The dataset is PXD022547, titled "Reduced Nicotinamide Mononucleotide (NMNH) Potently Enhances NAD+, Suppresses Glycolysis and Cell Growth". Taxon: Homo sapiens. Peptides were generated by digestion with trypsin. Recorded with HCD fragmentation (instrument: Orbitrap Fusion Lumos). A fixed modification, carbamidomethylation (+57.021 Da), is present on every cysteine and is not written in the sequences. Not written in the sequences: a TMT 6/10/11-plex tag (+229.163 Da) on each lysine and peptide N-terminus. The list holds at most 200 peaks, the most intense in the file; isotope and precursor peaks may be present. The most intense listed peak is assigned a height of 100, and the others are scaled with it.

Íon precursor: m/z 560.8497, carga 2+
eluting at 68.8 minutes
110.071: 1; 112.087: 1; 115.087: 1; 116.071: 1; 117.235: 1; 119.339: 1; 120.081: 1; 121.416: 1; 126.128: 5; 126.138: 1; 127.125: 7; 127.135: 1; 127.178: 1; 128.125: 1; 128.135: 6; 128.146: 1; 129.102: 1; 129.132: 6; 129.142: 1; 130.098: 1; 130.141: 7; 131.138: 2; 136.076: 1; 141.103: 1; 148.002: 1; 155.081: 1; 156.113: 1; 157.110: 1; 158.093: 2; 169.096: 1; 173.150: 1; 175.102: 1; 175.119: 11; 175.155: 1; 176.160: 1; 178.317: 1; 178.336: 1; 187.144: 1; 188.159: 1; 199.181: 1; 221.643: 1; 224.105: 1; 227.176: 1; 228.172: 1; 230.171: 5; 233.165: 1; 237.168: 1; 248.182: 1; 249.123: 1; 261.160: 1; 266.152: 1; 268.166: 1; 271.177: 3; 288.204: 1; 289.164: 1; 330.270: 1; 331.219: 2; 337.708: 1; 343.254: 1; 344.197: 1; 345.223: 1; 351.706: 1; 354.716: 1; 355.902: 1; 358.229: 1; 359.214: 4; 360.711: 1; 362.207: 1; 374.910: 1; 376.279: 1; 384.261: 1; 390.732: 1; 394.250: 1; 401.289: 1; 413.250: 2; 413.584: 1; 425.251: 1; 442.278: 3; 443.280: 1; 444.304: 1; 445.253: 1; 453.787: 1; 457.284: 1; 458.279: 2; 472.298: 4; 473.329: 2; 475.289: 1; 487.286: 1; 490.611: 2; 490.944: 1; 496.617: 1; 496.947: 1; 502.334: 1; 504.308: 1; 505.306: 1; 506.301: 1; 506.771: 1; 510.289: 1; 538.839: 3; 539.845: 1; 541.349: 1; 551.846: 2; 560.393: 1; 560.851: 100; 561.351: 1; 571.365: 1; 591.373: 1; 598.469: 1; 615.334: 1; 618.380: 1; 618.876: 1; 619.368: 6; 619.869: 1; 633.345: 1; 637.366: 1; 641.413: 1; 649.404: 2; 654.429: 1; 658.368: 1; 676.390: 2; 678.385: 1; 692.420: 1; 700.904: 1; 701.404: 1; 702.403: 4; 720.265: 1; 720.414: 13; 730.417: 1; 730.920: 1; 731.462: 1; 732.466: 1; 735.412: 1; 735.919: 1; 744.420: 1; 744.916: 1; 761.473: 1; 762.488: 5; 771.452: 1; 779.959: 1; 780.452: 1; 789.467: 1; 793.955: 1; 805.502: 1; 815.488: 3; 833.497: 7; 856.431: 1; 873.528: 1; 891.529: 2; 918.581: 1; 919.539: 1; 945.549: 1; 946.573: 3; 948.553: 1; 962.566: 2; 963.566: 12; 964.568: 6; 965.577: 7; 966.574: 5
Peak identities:
ion	m/z
imm R-NH3	112.09
imm F	120.08
reporter	126.13
reporter	127.13
reporter	127.14
reporter	128.13
reporter	128.14
reporter	129.13
reporter	129.14
reporter	130.14
reporter	131.14
y1-H2O	157.11
y1-NH3	158.09
y1	175.12
int LL-CO	199.18
int LL	227.18
cleaved tag	230.17
int LF-CO	233.17
int FT	249.12
int LF	261.16
y2-NH3	271.18
y2	288.20
a1	331.22
int LFT-H2O	344.20
b1	359.21
int LFT	362.21
y3-NH3	384.26
y3	401.29
a2	444.30
b2	472.30
int LFTL	475.29
y4	502.33
prec-H2O²⁺	551.85
prec²⁺	560.85
prec²⁺ M+1	561.35
a3	591.37
b3	619.37
y5	649.40
a4	692.42
b4-H2O	702.40
b4	720.41
y6	762.49
a5	805.50
b5-H2O	815.49
b5	833.50
a6	918.58
b6	946.57
Call: ELFTLLR - about even, 45%; ELTFLLR - less likely, 30%
Neutral mass: 1119.685 Da